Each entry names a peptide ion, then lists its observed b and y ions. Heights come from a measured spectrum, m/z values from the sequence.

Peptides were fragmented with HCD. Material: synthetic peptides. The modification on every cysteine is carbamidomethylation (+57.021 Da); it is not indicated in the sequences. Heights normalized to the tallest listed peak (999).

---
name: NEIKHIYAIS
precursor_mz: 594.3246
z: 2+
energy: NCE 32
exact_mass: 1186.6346
mz: [106.050,110.071,219.134,244.093,290.171,311.669,357.177,368.211,449.743,472.782,485.261,541.803,622.331,703.377,735.415,831.472,898.478,944.556,969.515,1082.599]
y: [90,180,410,749,30,40,240,200,400,30,999,100,210,40,440,80,170,50,559,20]
label: ["y1","H immonium","y2","b2","y3","b5^2","b3","b6^2","b7^2","y8^2","b8^2","b9^2","b5","y6","b6","y7","b7","y8","b8","b9"]

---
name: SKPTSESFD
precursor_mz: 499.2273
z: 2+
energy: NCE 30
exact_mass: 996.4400
mz: [134.045,216.134,281.113,359.174,368.145,414.235,501.267,630.309,717.341,782.320,864.410]
y: [999,749,679,40,100,30,40,200,839,669,230]
label: ["y1","b2","y2","b7^2","y3","b4","b5","b6","b7","y7","b8"]

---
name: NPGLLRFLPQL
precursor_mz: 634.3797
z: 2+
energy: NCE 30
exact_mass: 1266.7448
mz: [132.102,212.103,260.160,269.124,326.200,357.213,382.208,399.735,456.277,470.297,495.293,504.803,568.832,577.358,617.366,651.394,773.467,798.462,886.551,911.546,999.635,1056.656,1136.657]
y: [90,180,60,100,20,999,50,60,110,30,20,60,80,130,130,60,100,130,200,859,90,160,30]
label: ["y1","b2","y2","b3","b6^2","y3","b4","b7^2","b8^2","y4","b5","b9^2","b10^2","y10^2","y5","b6","y6","b7","y7","b8","y8","y9","b10"]

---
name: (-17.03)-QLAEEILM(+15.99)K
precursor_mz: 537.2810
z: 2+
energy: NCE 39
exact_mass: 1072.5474
mz: [147.113,225.123,260.662,294.148,296.160,407.232,425.203,520.316,554.246,649.359,778.401,849.439]
y: [440,180,20,999,310,759,200,370,110,330,160,80]
label: ["y1","b2","y4^2","y2","b3","y3","b4","y4","b5","y5","y6","y7"]

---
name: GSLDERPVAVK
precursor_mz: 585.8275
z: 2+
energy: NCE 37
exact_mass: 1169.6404
mz: [145.061,147.113,246.181,258.145,317.218,329.661,335.224,373.172,378.188,399.745,427.722,457.259,463.241,502.214,513.340,513.801,557.317,658.315,669.441,798.483,854.437,913.510,925.474,1024.542,1026.594]
y: [110,859,270,20,120,20,20,50,40,190,40,30,50,10,90,70,50,270,100,240,210,340,999,250,100]
label: ["b2","y1","y2","b3","y3","b6^2","y6^2","b4","b7^2","y7^2","b8^2","y8^2","b9^2","b5","y5","y9^2","y10^2","b6","y6","y7","b8","y8","b9","b10","y9"]

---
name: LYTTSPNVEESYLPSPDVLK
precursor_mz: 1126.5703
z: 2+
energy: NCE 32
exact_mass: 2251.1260
mz: [147.113,260.197,277.155,359.265,378.202,474.292,566.282,571.345,658.377,755.430,843.933,868.514,876.446,887.449,1031.577,1118.609,1247.652,1376.694,1475.763,1589.806,1686.859,1773.891,1874.938]
y: [40,60,240,60,100,20,20,320,70,999,50,230,20,10,80,160,110,180,40,30,220,40,20]
label: ["y1","y2","b2","y3","b3","y4","b5","y5","y6","y7","y15^2","y8","b8","y16^2","y9","y10","y11","y12","y13","y14","y15","y16","y17"]

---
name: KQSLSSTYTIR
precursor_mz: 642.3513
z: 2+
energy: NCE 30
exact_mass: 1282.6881
mz: [175.119,257.161,288.203,344.193,389.251,457.277,544.309,552.314,578.304,653.362,740.394,827.426,895.452,940.510,1027.542,1109.584,1155.600]
y: [90,110,20,40,30,40,20,40,40,60,150,370,10,180,999,20,450]
label: ["y1","b2","y2","b3","y3","b4","b5","y4","y10^2","y5","y6","y7","b8","y8","y9","b10","y10"]

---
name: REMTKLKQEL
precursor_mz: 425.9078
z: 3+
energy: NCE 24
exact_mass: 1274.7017
mz: [132.102,380.213,444.260,508.289,517.298,518.239,572.811,630.382,646.334]
y: [307,77,154,384,230,307,999,307,154]
label: ["y1","b6^2","b7^2","b8^2","y4","b4","b9^2","y5","b5"]

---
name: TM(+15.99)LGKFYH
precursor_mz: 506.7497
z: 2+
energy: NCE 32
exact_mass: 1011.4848
mz: [156.077,249.090,319.140,362.174,382.708,419.196,456.226,466.208,547.291,594.303,651.325,694.359,764.409,857.423,911.444]
y: [999,646,329,85,158,24,268,231,24,122,707,61,901,97,61]
label: ["y1","b2","y2","b3","y6^2","b4","y7^2","y3","b5","y4","y5","b6","y6","b7","y7"]

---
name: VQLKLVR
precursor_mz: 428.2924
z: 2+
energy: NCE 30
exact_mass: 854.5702
mz: [175.119,228.134,274.187,314.729,341.218,378.758,387.271,515.366,628.450,756.509]
y: [140,450,70,30,30,110,200,360,999,180]
label: ["y1","b2","y2","y5^2","b3","y6^2","y3","y4","y5","y6"]

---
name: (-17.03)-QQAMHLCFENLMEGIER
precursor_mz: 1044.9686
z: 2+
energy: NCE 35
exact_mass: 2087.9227
mz: [175.119,240.098,304.162,311.135,417.246,442.175,474.267,579.234,603.310,678.297,692.318,734.350,824.385,847.434,852.349,889.905,961.477,999.418,1090.520,1128.460,1237.588,1242.503,1355.587,1397.619,1486.628,1510.703,1647.762,1672.692]
y: [350,160,80,579,30,30,410,999,130,30,270,200,290,110,150,40,250,60,200,60,340,100,70,789,30,519,140,20]
label: ["y1","b2","y2","b3","y3","b4","y4","b5","y5","b11^2","b6","y6","y13^2","y7","b7","y14^2","y8","b8","y9","b9","y10","b10","b11","y11","b12","y12","y13","b14"]

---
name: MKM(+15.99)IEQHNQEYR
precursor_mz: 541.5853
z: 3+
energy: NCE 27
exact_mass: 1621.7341
mz: [175.119,260.143,338.182,355.167,407.178,423.696,457.715,467.225,487.726,514.736,520.262,552.247,578.766,595.283,608.789,643.287,649.305,682.307,709.326,746.354,777.363,846.385,974.444,1103.486]
y: [30,180,170,20,40,90,70,40,70,90,579,100,30,100,230,110,50,999,180,210,30,60,30,20]
label: ["y1","b2","y2","y5^2","b3","y6^2","b7^2","y3","y7^2","b8^2","b4","y8^2","b9^2","y4","y9^2","b10^2","b5","y10^2","y5","y11^2","b6","y6","y7","y8"]

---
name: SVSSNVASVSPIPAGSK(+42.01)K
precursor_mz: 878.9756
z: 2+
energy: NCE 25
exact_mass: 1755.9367
mz: [147.113,187.108,274.140,317.218,404.250,461.272,475.215,532.309,574.283,629.362,645.320,732.352,785.925,831.421,839.499,918.453,926.531,1025.599,1112.631,1128.589,1183.668,1282.737,1396.779,1570.844]
y: [30,40,20,30,20,80,50,10,180,739,110,70,50,90,500,70,999,200,500,90,649,80,40,20]
label: ["y1","b2","b3","y2","y3","y4","b5","y5","b6","y6","b7","b8","y16^2","b9","y8","b10","y9","y10","y11","b12","y12","y13","y14","y16"]

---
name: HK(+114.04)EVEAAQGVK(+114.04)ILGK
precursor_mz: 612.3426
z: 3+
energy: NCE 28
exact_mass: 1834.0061
mz: [147.113,204.134,304.661,317.218,369.182,380.204,386.258,404.701,414.769,430.302,440.220,478.798,504.249,509.247,514.317,532.760,549.835,582.294,608.315,672.440,703.363,728.412,737.358,759.905,771.509,808.395,816.447,828.530,844.958,849.481,879.432,956.589,1007.490,1027.626,1064.512,1098.663,1163.580]
y: [80,430,20,200,90,70,50,240,120,180,340,130,210,30,100,180,50,60,100,460,80,20,250,130,200,440,140,999,30,30,529,250,130,80,80,30,100]
label: ["y1","y2","b4^2","y3","b5^2","b2","y6^2","b6^2","y7^2","y4","b7^2","y8^2","b8^2","b3","y9^2","b9^2","y10^2","b10^2","b4","y5","b11^2","y13^2","b5","b12^2","y6","b6","b13^2","y7","b14^2","y14^2","b7","y8","b8","y9","b9","y10","b10"]